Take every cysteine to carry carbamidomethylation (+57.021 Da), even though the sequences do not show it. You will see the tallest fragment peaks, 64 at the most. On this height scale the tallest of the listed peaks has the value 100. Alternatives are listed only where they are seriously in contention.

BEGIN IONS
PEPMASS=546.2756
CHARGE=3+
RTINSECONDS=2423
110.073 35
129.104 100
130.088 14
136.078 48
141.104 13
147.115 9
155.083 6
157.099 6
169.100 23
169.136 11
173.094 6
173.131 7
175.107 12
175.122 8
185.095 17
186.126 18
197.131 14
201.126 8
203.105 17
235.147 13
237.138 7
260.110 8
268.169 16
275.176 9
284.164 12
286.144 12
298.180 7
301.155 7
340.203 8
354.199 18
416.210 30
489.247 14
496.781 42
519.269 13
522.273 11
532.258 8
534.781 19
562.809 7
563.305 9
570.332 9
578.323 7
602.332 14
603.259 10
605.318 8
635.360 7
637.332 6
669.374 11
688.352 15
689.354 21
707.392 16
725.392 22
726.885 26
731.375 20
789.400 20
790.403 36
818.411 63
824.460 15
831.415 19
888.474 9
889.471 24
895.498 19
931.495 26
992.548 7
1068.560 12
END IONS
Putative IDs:
1. EAYMQLAVKPDEDK - 0.60
Ions assigned: 136.078 imm Y; 130.088 y1-NH3; 603.259 y5; 147.115 y1; 562.809 y10-H2O++; 173.094 a2; 637.332 y11++

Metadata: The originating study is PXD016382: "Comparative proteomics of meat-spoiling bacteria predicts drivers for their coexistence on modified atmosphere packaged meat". Peptides were produced with trypsin as the protease. Peptides were fragmented with HCD and the spectra were recorded on Q Exactive HF-X.